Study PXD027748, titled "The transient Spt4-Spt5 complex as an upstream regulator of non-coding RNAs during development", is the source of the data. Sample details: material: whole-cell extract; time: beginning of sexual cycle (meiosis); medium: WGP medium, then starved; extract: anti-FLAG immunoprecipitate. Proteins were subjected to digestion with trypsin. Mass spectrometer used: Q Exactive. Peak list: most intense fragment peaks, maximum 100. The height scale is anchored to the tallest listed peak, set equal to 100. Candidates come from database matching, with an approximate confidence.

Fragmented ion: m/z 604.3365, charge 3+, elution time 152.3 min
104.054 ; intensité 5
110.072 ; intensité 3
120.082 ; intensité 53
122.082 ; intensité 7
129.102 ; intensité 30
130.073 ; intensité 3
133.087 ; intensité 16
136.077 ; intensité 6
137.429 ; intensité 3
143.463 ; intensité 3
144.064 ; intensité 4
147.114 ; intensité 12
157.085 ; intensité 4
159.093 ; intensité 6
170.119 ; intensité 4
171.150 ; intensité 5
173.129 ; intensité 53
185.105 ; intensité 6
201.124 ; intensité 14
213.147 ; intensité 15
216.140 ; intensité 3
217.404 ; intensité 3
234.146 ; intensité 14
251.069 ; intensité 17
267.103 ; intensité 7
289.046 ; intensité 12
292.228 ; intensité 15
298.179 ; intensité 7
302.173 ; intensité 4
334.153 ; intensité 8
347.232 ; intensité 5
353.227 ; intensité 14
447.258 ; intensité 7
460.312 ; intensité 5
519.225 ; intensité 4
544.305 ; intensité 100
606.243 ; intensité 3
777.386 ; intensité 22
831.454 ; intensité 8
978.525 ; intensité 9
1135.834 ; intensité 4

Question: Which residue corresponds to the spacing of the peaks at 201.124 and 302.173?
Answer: It works out to 101.049, which fits threonine (T) (residue mass 101.048).

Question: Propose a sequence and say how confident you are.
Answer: {"SITTLLGFFNQEILSK": 0.99}

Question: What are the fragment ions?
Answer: 120.082 (imm F) | 129.102 (y1-H2O) | 147.114 (y1) | 173.129 (a2) | 201.124 (b2) | 234.146 (y2) | 302.173 (b3) | 347.232 (y3) | 460.312 (y4) | 519.225 (int FNQE) | 831.454 (y7) | 978.525 (y8)

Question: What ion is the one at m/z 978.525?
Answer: It is y8 at m/z 978.525: the last 8 residues (FNQEILSK), charge 1+.